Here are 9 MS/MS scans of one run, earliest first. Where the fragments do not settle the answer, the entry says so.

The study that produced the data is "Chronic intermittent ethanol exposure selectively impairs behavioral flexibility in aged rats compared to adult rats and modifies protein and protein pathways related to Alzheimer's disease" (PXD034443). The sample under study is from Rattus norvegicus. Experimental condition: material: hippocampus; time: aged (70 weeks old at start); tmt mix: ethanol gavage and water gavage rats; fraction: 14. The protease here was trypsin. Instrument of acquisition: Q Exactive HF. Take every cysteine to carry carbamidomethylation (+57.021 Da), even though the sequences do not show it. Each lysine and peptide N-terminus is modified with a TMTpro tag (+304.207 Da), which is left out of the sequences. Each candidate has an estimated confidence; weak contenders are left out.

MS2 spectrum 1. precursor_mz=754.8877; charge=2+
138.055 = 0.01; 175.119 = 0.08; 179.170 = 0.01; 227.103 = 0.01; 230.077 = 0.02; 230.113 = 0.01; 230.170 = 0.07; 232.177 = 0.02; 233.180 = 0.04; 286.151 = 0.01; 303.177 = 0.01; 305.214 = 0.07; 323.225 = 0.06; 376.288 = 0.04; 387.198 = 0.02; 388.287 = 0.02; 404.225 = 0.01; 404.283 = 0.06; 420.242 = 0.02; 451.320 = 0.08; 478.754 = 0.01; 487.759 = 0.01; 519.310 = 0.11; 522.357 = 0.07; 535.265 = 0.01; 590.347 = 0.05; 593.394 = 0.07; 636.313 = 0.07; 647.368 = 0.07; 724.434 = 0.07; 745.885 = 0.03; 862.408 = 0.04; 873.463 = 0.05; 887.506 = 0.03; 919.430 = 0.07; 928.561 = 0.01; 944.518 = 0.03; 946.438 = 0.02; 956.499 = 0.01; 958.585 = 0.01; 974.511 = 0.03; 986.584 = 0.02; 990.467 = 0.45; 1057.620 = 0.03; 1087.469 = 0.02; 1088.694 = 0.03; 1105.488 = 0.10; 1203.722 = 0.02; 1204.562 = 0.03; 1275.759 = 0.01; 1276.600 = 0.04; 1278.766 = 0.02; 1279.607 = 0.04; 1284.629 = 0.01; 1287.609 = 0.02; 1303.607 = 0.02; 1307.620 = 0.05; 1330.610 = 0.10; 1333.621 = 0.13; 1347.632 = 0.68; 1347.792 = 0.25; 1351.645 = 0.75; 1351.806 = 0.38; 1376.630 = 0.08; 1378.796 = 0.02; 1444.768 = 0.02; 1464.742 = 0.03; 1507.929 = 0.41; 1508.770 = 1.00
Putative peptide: VDAGPETMTQR (prob. 99%)
Precursor error: -1.1 ppm | Specificity: one end was not made by the enzyme | Order taken from the database: P5-E6
Peak identities: 175.12 = y1, 286.15 = y2-NH3, 303.18 = y2, 305.21 = intact tag, 376.29 = a1, 387.20 = y3-NH3, 404.23 = y3, 404.28 = b1, 519.31 = b2, 535.27 = y4, 590.35 = b3, 636.31 = y5, 647.37 = b4, 745.89 = parent-H2O^2, 862.41 = y7, 873.46 = b6, 919.43 = y8, 956.50 = b7-H2O, 974.51 = b7, 990.47 = y9, 1105.49 = y10, 1508.77 = parent

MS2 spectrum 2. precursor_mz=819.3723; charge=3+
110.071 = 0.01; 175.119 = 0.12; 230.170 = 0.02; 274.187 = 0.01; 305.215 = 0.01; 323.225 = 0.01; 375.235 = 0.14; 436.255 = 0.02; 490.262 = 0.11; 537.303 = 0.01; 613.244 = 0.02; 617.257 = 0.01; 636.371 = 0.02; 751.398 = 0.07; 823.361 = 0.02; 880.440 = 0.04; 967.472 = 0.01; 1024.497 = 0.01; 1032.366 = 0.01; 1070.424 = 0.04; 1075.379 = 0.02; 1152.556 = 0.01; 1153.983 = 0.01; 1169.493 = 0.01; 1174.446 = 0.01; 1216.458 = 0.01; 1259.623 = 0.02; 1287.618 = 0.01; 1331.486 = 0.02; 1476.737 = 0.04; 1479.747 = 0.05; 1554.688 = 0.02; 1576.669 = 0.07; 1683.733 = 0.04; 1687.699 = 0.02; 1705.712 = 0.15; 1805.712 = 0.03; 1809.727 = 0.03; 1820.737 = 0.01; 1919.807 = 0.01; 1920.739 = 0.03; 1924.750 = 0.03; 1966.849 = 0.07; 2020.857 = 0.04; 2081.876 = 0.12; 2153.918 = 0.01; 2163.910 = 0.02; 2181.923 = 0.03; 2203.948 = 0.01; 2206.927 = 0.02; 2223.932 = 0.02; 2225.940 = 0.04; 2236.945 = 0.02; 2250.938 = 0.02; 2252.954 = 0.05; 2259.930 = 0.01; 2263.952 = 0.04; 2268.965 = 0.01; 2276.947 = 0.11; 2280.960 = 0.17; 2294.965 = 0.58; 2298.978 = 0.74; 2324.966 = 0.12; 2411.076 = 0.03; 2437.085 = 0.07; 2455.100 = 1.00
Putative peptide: no reliable match

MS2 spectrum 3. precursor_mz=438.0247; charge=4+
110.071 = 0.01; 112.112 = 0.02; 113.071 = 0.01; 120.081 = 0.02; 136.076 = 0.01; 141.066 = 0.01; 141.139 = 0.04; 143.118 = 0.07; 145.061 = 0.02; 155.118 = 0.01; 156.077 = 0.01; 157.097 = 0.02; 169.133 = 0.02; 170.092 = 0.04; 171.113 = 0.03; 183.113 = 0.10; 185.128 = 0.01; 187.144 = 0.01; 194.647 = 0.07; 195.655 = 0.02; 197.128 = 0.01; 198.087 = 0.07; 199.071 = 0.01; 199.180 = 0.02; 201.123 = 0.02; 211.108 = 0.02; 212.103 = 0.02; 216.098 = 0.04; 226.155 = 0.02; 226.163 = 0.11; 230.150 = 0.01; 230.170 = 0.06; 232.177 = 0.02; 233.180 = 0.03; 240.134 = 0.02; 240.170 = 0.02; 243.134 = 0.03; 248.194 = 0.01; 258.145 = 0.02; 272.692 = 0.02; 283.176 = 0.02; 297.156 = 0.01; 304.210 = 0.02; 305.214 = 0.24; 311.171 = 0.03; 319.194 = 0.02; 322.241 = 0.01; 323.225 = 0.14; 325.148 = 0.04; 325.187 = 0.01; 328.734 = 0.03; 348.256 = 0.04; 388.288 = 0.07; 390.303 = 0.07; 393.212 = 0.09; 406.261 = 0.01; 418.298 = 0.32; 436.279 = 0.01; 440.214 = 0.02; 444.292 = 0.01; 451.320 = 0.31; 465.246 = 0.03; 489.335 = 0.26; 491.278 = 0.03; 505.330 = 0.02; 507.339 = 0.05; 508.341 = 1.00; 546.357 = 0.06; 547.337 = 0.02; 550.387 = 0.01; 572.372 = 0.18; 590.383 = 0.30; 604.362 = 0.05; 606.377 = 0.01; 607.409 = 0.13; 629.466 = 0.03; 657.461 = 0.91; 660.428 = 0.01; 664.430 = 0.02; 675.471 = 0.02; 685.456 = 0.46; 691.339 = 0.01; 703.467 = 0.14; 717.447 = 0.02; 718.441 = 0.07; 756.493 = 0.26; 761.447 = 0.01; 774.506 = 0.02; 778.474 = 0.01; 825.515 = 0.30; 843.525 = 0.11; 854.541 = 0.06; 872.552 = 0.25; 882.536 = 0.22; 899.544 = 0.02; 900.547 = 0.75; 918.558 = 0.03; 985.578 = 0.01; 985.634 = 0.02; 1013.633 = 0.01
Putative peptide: no confident match

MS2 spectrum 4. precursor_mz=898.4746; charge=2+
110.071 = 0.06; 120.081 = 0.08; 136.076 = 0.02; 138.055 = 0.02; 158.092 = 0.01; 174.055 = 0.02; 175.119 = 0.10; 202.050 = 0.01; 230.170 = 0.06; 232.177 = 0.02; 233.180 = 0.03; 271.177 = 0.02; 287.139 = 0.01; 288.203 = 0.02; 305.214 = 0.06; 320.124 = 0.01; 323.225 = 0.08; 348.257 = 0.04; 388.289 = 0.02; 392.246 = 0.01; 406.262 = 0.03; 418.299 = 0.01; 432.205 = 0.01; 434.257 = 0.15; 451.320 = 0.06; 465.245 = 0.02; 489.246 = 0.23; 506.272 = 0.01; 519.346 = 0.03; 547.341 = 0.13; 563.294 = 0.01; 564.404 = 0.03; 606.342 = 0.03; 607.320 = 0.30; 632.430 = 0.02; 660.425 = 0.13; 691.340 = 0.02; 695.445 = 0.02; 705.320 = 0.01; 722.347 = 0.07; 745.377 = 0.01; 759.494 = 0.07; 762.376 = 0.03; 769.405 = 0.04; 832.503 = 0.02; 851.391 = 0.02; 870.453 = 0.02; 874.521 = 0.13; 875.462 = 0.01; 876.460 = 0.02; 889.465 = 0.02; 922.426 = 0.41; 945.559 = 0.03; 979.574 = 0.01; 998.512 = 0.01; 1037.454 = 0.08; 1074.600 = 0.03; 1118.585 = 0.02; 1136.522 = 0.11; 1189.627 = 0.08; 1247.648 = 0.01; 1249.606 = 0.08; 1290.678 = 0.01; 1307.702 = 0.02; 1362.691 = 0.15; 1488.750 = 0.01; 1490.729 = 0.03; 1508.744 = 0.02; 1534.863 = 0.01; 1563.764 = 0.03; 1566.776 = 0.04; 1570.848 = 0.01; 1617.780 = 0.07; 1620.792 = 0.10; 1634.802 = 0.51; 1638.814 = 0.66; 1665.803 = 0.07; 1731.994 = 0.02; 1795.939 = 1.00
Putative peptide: ELIVDAEDTW[Dioxidation]IR (prob. 90%)
Precursor error: +1.2 ppm | Order taken from the database: none
Peak identities: 158.09 = y1-NH3, 175.12 = y1, 271.18 = y2-NH3, 288.20 = y2, 305.21 = intact tag, 320.12 = int. TW[Dioxidation], 406.26 = a1, 434.26 = b1, 489.25 = y3-NH3, 506.27 = y3, 519.35 = a2, 547.34 = b2, 607.32 = y4, 632.43 = a3, 660.43 = b3, 705.32 = y5-NH3, 722.35 = y5, 759.49 = b4, 851.39 = y6, 874.52 = b5, 889.47 = parent-H2O^2, 922.43 = y7, 945.56 = b6, 1037.45 = y8, 1074.60 = b7, 1136.52 = y9, 1189.63 = b8, 1249.61 = y10, 1290.68 = b9, 1362.69 = y11, 1490.73 = b10-H2O, 1508.74 = b10, 1795.94 = parent

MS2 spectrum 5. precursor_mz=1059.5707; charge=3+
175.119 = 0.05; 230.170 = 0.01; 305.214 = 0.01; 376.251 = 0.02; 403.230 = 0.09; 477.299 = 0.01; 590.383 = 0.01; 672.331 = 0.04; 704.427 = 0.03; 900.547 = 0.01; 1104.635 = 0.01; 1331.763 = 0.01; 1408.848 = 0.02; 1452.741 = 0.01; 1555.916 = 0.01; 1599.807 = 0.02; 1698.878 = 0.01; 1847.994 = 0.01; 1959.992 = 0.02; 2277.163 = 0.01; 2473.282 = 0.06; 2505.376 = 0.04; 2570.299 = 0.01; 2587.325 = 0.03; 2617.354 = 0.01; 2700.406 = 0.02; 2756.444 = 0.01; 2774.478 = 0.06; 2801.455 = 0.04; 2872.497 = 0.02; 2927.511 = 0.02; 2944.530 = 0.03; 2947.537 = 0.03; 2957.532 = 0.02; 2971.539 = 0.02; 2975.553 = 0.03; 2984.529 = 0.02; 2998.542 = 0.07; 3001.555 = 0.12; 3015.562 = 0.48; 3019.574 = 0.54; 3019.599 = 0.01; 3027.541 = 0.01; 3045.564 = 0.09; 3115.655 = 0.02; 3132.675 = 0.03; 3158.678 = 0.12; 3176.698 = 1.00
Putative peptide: ATLNPVWNETFVFNLKPGDVER, carrying a sodium ion in place of a proton (+21.982 Da) at an undetermined site (prob. 90%)
Peak identities: 175.12 = y1, 305.21 = intact tag, 376.25 = b1, 403.23 = y3, 477.30 = b2, 590.38 = b3, 672.33 = y6, 704.43 = b4, 900.55 = b6, 1104.64 = y7, 1331.76 = y9, 1452.74 = b10, 1599.81 = b11, 1698.88 = b12, 1959.99 = b14, 2277.16 = y16, 2473.28 = y18, 2505.38 = b16, 2570.30 = y19-NH3, 2587.33 = y19, 2700.41 = y20, 2756.44 = b19-H2O, 2774.48 = b19, 2801.46 = y21, 3176.70 = parent

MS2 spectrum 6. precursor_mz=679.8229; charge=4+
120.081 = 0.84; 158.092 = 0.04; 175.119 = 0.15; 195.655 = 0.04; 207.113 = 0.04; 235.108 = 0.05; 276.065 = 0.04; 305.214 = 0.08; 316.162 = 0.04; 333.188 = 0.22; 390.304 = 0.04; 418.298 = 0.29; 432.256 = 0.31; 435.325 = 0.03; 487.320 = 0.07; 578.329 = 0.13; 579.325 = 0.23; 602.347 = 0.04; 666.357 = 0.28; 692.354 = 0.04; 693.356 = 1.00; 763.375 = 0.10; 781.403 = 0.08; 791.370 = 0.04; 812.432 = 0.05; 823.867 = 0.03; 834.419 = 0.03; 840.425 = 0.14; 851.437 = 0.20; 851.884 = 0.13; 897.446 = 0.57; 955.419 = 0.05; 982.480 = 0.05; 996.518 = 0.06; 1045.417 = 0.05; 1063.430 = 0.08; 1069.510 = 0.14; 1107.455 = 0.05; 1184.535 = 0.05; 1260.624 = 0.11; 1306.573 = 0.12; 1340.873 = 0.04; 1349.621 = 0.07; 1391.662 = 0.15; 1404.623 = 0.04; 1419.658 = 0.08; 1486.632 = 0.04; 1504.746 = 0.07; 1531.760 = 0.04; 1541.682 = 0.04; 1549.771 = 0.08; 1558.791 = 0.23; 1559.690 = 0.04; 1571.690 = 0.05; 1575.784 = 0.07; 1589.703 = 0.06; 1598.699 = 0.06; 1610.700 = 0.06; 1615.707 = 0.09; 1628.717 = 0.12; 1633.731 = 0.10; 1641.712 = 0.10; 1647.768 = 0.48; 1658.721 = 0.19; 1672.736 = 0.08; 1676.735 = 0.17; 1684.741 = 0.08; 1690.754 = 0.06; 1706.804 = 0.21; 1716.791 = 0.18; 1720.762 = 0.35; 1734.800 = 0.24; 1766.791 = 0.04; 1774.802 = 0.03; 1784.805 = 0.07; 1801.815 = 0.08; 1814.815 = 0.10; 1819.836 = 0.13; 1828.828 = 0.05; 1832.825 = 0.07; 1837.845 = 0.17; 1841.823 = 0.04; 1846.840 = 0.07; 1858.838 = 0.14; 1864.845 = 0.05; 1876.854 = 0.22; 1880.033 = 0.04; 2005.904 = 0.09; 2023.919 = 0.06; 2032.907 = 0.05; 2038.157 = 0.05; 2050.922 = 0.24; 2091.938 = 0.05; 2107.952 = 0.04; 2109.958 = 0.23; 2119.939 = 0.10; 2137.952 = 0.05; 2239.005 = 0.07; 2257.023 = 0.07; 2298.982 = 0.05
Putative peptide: unidentified

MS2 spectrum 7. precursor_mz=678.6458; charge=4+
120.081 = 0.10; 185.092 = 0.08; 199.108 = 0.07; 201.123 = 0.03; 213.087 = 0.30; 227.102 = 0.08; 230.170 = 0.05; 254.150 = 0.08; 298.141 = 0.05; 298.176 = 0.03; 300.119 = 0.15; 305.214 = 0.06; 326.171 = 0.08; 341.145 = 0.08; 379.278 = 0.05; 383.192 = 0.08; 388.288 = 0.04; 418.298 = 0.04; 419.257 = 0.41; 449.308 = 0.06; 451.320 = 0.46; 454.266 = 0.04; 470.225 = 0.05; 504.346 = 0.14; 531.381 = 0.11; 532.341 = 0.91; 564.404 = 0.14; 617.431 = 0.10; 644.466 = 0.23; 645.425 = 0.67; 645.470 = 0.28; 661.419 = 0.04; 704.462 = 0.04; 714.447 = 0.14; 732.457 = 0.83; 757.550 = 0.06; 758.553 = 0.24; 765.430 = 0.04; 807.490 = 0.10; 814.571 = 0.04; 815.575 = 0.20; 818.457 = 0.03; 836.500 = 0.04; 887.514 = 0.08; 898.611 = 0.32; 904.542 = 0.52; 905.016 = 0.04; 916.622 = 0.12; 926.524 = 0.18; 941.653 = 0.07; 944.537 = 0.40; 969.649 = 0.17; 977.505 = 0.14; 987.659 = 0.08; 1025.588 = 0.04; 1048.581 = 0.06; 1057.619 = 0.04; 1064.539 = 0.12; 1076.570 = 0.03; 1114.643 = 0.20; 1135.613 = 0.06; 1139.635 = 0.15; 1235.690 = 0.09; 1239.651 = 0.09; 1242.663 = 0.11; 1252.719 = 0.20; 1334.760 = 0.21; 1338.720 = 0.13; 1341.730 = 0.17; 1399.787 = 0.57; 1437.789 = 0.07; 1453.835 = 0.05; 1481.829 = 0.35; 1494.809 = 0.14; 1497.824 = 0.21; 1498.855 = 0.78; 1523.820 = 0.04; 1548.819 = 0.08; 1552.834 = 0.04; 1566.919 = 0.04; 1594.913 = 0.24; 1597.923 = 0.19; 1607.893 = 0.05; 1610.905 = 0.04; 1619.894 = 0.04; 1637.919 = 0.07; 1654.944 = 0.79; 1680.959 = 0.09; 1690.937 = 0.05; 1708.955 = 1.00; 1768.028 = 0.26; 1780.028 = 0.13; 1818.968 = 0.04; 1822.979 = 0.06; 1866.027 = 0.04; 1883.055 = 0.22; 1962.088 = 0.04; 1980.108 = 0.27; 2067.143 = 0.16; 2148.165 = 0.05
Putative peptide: unidentified

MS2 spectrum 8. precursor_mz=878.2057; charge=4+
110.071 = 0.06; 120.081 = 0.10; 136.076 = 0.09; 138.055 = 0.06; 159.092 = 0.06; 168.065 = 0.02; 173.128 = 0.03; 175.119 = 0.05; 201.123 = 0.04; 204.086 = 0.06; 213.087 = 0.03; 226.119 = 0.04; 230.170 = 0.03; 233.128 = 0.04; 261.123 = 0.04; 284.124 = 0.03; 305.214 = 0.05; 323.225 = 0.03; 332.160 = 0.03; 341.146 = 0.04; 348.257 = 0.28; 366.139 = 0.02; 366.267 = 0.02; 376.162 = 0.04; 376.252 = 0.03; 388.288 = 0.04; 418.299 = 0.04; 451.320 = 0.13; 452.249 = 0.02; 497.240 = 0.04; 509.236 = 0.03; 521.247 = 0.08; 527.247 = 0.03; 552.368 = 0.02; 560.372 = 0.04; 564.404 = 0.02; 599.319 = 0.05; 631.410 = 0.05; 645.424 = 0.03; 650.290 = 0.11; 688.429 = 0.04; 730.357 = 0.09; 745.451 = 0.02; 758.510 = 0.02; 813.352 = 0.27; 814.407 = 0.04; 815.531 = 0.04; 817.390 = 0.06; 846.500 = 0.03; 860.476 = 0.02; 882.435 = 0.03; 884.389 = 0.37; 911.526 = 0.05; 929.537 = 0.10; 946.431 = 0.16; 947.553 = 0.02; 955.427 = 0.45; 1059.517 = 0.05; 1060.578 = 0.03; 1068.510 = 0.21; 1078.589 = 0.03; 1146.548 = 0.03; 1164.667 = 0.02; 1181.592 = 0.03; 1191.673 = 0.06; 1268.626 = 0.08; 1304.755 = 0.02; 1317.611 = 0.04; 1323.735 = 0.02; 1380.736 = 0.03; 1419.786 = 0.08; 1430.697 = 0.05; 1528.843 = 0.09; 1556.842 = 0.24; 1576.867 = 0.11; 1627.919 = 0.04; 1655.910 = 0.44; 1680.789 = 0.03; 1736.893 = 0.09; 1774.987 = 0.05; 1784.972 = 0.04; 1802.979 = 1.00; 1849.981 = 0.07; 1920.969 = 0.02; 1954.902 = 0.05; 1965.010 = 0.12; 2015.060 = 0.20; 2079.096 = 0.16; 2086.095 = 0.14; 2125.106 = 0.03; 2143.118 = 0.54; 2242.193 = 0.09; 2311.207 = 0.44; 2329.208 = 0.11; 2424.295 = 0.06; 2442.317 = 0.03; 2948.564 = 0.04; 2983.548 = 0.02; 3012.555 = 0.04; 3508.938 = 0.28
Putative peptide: AALAGGTTMILDHVFPDAGVSLLAAYEQW[Dioxidation]R (prob. 90%)
Precursor error: -1.4 ppm | Order taken from the database: A2-L3, P16-D17, Q28-W29
Peak identities: 110.07 = Imm-H, 120.08 = Imm-F, 136.08 = Imm-Y, 159.09 = Imm-W, 173.13 = int. SL-CO, 175.12 = y1, 201.12 = int. SL, 213.09 = int. PD, 261.12 = y3^2, 284.12 = int. PDA, 305.21 = intact tag, 341.15 = int. PDAG, 348.26 = a1, 376.16 = y2-NH3, 376.25 = b1, 521.25 = y3, 527.25 = int. PDAGVS, 560.37 = b3, 631.41 = b4, 650.29 = y4, 688.43 = b5, 745.45 = b6, 813.35 = y5, 846.50 = b7, 884.39 = y6, 929.54 = b8-H2O, 947.55 = b8, 955.43 = y7, 1060.58 = b9-H2O, 1068.51 = y8, 1078.59 = b9, 1181.59 = y9, 1191.67 = b10, 1268.63 = y10, 1304.76 = b11, 1419.79 = b12, 1528.84 = a13, 1556.84 = b13, 1627.92 = a14, 1655.91 = b14, 1774.99 = a15, 1784.97 = b15-H2O, 1802.98 = b15, 2015.06 = b17, 2086.10 = b18, 2125.11 = b19-H2O, 2143.12 = b19, 2242.19 = b20, 2311.21 = b21-H2O, 2329.21 = b21, 2424.30 = b22-H2O, 2442.32 = b22

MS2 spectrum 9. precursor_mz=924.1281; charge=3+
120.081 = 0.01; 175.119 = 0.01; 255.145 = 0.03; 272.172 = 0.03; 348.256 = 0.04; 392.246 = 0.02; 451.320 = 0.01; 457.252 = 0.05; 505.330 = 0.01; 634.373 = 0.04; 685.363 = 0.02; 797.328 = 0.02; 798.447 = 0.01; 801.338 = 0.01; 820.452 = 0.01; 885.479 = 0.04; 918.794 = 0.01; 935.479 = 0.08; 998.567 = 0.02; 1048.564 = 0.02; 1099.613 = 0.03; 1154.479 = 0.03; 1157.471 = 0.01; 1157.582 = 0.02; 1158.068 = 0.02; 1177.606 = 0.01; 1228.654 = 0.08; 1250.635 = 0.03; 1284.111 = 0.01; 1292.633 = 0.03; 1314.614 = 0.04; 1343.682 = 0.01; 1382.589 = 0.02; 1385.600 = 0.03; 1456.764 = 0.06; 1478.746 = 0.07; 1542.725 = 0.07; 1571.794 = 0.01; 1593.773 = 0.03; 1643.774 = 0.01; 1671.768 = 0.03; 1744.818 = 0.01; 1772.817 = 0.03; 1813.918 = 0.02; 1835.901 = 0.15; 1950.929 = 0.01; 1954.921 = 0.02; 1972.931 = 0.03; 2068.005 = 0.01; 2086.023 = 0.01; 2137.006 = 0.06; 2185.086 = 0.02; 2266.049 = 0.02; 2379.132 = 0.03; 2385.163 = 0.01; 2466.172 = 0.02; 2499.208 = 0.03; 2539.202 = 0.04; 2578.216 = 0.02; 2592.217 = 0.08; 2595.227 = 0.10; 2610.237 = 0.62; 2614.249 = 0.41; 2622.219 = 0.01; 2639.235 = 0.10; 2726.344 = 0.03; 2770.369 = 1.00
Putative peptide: SIEWDLEDLDETISIVEANPR, carrying a sodium ion in place of a proton (+21.982 Da) at an undetermined site (prob. 90%)
Peak identities: 175.12 = y1, 255.15 = y2-NH3, 272.17 = y2, 392.25 = b1, 457.25 = y4, 505.33 = b2, 634.37 = b3, 685.36 = y6, 798.45 = y7, 820.45 = b4, 885.48 = y8, 935.48 = b5, 998.57 = y9, 1048.56 = b6, 1099.61 = y10, 1177.61 = b7, 1228.65 = y11, 1314.61 = b8, 1343.68 = y12, 1456.76 = y13, 1542.73 = b10, 1593.77 = y14, 1643.77 = a11, 1671.77 = b11, 1744.82 = a12, 1772.82 = b12, 1835.90 = y16, 1950.93 = y17, 1954.92 = b14-H2O, 1972.93 = b14, 2068.01 = b15-H2O, 2086.02 = b15, 2137.01 = y18, 2185.09 = b16, 2266.05 = y19, 2379.13 = y20, 2385.16 = b18, 2499.21 = b19, 2770.37 = parent